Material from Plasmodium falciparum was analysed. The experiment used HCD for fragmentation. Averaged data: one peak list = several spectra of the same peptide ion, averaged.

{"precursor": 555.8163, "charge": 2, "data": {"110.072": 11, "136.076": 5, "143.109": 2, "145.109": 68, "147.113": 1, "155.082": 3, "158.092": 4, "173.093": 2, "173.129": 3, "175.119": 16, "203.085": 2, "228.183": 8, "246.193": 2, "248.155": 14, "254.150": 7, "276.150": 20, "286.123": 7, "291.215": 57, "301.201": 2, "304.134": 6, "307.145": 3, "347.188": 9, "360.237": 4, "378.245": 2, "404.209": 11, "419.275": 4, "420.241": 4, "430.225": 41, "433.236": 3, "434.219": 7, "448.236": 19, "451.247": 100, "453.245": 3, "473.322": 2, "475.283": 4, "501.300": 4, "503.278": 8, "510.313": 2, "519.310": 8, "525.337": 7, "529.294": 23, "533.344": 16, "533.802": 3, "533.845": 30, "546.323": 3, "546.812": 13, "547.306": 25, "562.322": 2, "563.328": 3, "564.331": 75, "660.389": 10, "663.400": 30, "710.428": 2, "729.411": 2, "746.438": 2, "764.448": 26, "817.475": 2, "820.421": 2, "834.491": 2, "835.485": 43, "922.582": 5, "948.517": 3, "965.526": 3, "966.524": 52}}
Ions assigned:
291.215: y1+ +K[+144.1021]
451.247: y2+ +C[+57.0215]
564.331: y3+ +I
663.400: y4+ +V
764.448: y5+ +T
835.485: y6+ +A
276.150: b1+ +[+144.1021]-M
347.188: b2+ +A
448.236: b3+ +T
547.306: b4+ +V
660.389: b5+ +I
820.421: b6+ +C[+57.0215]
433.236: y2-H2O+
434.219: y2-NH3+
546.323: y3-H2O+
746.438: y5-H2O+
817.475: y6-H2O+
430.225: b3-H2O+
529.294: b4-H2O+
248.155: a1+
420.241: a3+
519.310: a4+
546.812: precursor-H2O++
155.082: internal AT-H2O
173.093: internal AT
145.109: whole tag
Sequence: [+144.1021]-MATVIC[+57.0215]K[+144.1021]
Reliability: almost certain
PTMs: an iTRAQ 4-plex tag on the N-terminus, carbamidomethylation on C6 and an iTRAQ 4-plex tag on K7; Explained intensity: 71%